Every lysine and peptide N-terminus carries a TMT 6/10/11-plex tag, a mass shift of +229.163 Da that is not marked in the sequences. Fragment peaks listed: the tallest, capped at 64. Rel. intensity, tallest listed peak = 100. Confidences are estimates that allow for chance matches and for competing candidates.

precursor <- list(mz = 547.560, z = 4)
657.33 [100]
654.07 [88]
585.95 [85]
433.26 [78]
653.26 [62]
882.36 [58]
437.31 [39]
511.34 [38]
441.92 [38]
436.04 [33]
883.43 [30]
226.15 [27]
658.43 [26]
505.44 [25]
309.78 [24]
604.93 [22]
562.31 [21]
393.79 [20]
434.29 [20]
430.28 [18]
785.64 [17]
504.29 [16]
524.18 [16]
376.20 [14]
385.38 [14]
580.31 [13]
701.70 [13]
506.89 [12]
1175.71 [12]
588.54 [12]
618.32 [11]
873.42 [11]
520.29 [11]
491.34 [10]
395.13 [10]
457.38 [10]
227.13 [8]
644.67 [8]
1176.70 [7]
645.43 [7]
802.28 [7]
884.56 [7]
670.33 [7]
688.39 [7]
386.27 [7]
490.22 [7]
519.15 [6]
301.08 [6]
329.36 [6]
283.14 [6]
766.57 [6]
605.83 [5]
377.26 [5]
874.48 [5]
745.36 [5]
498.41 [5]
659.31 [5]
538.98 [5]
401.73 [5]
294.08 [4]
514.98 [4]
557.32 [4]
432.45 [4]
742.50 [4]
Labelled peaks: 301.08 [b1], 309.78 [y4^2], 376.20 [y1], 393.79 [y6^2], 433.26 [y2], 434.29 [y2 iso1], 441.92 [b6^2], 504.29 [y3], 506.89 [y8^2], 538.98 [b8^2], 588.54 [b9^2], 604.93 [y10^2], 618.32 [y4], 653.26 [y11^2], 657.33 [b4], 658.43 [b4 iso1], 701.70 [b11^2], 785.64 [b13^2], 882.36 [b6], 883.43 [b6 iso1], 1175.71 [b9], 1176.70 [b9 iso1]
Candidate sequences:
* ANELPQPPVPEPANAGK 99%
Modifications: only the fixed ones
Theoretical neutral mass: 2186.2101 Da
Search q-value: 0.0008

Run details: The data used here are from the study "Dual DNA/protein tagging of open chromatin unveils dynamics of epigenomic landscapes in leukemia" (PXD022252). The sample derives from Homo sapiens. Sample details: material: nuclear lysate; extract: streptavidin enrichment of biotin-tagged chromatin proteins. For digestion, trypsin was used. Acquisition: CID on LTQ Orbitrap. Fragment m/z values are accurate only to about 0.5.